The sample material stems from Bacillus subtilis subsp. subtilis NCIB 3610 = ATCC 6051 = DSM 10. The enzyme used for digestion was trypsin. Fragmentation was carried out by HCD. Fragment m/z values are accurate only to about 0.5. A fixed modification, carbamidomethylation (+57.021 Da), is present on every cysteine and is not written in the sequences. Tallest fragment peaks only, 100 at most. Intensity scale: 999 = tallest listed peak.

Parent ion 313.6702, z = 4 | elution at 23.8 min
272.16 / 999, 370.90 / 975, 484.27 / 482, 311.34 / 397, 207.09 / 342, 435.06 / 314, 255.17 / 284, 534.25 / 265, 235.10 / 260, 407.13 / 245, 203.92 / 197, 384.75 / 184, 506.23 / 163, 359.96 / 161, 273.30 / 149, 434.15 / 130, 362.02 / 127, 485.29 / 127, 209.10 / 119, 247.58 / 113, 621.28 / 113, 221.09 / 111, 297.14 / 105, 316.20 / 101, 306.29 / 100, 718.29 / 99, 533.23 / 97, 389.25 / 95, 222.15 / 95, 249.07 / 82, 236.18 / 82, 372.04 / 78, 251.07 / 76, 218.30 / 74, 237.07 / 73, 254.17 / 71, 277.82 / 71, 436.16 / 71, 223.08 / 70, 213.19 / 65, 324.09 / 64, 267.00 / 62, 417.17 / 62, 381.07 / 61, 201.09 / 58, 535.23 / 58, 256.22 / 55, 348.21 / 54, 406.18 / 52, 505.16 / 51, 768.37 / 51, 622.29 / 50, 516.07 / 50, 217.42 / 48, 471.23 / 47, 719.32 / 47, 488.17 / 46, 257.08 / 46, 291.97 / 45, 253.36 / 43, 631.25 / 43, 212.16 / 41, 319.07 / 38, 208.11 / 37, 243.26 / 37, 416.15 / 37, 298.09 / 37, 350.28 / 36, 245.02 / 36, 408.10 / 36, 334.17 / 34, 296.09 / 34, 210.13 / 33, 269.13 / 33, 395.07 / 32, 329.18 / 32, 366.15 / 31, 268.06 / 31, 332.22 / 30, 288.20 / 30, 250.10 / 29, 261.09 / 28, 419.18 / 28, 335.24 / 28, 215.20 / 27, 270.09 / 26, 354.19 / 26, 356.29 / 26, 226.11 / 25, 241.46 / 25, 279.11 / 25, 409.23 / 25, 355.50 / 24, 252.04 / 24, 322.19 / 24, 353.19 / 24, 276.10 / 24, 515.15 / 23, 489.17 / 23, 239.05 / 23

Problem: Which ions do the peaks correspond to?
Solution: y2 +PR 272.16, y4 +LV 484.27, y5 +H 621.28, y5 2+ 311.34, y6 +P 718.29, y9 3+ +EHV 362.02, b4 435.06, b5 +V 534.25, b6 +P 631.25, b6 2+ 316.20, b7 +H 768.37, b7 2+ 384.75, y9-H2O 2+ 533.23, a4 407.13, y6 2+ or b10 3+ 359.96, b4 isotope 436.16, y4 isotope 485.29, b5 isotope 535.23, y5 isotope 622.29, y6 isotope 719.32

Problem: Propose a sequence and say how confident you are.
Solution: [Gln->pyro-Glu]-QGEHVPHLVPR, firm, 99%

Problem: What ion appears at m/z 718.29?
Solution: At m/z 718.29 the ion is y6, which denotes the last 6 residues (PHLVPR), charge 1+.

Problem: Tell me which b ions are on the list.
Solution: b4, b5, b6 and b7.